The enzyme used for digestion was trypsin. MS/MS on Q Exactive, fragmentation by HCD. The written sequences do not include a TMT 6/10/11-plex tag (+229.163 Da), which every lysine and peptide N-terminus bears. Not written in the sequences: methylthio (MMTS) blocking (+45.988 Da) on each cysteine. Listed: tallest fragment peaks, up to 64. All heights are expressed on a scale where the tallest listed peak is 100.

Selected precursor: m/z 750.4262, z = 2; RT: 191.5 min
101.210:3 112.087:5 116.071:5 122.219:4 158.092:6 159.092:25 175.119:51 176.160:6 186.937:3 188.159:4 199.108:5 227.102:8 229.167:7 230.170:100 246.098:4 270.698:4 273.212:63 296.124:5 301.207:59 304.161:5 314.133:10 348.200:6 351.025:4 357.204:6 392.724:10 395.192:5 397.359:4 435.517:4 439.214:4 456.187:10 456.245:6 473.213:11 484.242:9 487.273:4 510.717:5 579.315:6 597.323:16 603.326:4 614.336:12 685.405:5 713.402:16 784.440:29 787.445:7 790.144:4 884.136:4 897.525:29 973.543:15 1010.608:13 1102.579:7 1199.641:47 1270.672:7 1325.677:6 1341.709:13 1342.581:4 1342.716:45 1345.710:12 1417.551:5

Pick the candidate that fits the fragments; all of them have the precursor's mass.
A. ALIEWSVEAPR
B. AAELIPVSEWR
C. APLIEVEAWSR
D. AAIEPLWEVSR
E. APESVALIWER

Candidate E. b and y ion matches: 3 for A, 4 for B, 4 for C, 3 for D and 14 for E.

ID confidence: high
Annotated peaks:
112.087  R-NH3 immonium
158.092  y1-NH3+
159.092  W immonium
175.119  y1+
199.108  internal PE-CO
227.102  internal PE
230.170  whole tag
273.212  a1+
296.124  internal PES-H2O
301.207  b1+
304.161  y2+
314.133  internal PES
473.213  y3-NH3+
484.242  internal PESVA
487.273  y8++
597.323  internal PESVAL
603.326  y4+
614.336  b4+
685.405  a5+
713.402  b5+
784.440  b6+
787.445  y6+
897.525  b7+
973.543  y8+
1010.608  b8+
1102.579  y9+
1199.641  y10+